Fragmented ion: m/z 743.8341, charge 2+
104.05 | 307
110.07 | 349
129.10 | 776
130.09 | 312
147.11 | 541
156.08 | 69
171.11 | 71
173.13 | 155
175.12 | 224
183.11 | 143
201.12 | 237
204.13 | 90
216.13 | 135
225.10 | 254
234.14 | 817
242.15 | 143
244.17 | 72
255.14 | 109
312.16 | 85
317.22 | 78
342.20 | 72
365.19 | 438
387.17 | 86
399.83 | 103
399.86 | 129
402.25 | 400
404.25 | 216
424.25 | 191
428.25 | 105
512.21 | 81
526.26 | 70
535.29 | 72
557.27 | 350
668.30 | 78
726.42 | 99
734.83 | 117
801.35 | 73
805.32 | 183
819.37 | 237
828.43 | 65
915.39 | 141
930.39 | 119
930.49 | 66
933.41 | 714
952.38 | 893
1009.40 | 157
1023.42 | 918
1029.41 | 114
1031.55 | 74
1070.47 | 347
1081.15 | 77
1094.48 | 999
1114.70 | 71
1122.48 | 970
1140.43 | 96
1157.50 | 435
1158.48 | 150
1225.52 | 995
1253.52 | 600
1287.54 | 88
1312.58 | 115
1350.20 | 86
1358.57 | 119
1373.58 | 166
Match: LSESHNFDAVMSK with a sodium ion in place of a proton (+21.982 Da); the site is not settled
P(correct): 0.90
Protein match: 14 kDa fatty acid-binding protein (P29498)
Location: 10-22
Organism: Schistosoma mansoni
Neutral mass: 1485.654 Da
Peaks accounted for:
104.05 | 307 imm M
110.07 | 349 imm H
129.10 | 776 y1-H2O
130.09 | 312 y1-NH3
147.11 | 541 y1
156.08 | 69 ?
171.11 | 71 internal-AV
173.13 | 155 a2
175.12 | 224 ?
183.11 | 143 b2-H2O
201.12 | 237 b2
204.13 | 90 ?
216.13 | 135 y2-H2O
225.10 | 254 internal-SH
234.14 | 817 y2
242.15 | 143 ?
244.17 | 72 ?
255.14 | 109 ?
312.16 | 85 b3-H2O
317.22 | 78 ?
342.20 | 72 ?
365.19 | 438 y3
387.17 | 86 ?
399.83 | 103 ?
399.86 | 129 ?
402.25 | 400 ?
404.25 | 216 ?
424.25 | 191 ?
428.25 | 105 ?
512.21 | 81 b9 2+
526.26 | 70 ?
535.29 | 72 y5
557.27 | 350 ?
668.30 | 78 b6
726.42 | 99 ?
734.83 | 117 prec-H2O 2+
801.35 | 73 y7-H2O
805.32 | 183 ?
819.37 | 237 y7
828.43 | 65 ?
915.39 | 141 ?
930.39 | 119 ?
930.49 | 66 ?
933.41 | 714 y8
952.38 | 893 b8
1009.40 | 157 ?
1023.42 | 918 b9
1029.41 | 114 ?
1031.55 | 74 ?
1070.47 | 347 y9
1081.15 | 77 ?
1094.48 | 999 a10
1114.70 | 71 ?
1122.48 | 970 b10
1140.43 | 96 ?
1157.50 | 435 y10
1158.48 | 150 ?
1225.52 | 995 a11
1253.52 | 600 b11
1287.54 | 88 ?
1312.58 | 115 ?
1350.20 | 86 ?
1358.57 | 119 ?
1373.58 | 166 y12

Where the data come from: The analysed material came from Schistosoma mansoni. Recorded for this sample: material: esophageal fragment; time: adult, 45 days after mouse infection. Protein digestion was performed with trypsin.